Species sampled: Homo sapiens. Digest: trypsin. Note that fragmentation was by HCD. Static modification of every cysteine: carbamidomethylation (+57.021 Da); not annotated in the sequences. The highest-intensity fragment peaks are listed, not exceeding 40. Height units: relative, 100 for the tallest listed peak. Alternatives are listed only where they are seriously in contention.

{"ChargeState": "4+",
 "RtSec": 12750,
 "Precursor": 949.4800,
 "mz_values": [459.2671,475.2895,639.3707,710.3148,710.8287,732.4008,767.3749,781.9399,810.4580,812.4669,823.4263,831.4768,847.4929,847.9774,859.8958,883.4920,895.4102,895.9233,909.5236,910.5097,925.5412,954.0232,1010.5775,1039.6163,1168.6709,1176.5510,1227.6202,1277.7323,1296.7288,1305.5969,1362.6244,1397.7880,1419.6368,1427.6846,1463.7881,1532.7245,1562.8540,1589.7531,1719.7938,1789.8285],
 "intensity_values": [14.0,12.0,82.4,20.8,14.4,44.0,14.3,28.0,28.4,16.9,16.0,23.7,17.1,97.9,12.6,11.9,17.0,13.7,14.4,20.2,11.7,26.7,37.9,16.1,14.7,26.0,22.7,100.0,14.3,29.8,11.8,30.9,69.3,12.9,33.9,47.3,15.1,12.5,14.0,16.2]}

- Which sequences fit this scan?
  [Acetyl]-ILTVEDHYYEGGIGEAVSSAVVGEPGITVTHLAVNR - firm, 99%

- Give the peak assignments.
  y12 1277.7323, y12(2+) 639.3707, b12 1419.6368, b13 1532.7245, y14(2+) 732.4008, y9 1010.5775, y14 1463.7881, b10 1305.5969, y7 810.4580, y15(2+) 781.9399, y19(2+) 954.0232, b9 1176.5510, y16(2+) 831.4768, b12(2+) 710.3148, y18(2+) 910.5097, b16(2+) 895.4102, b16 1789.8285, y15 1562.8540, y8 909.5236, y4 459.2671, b15(2+) 859.8958, b14 1589.7531, b11 1362.6244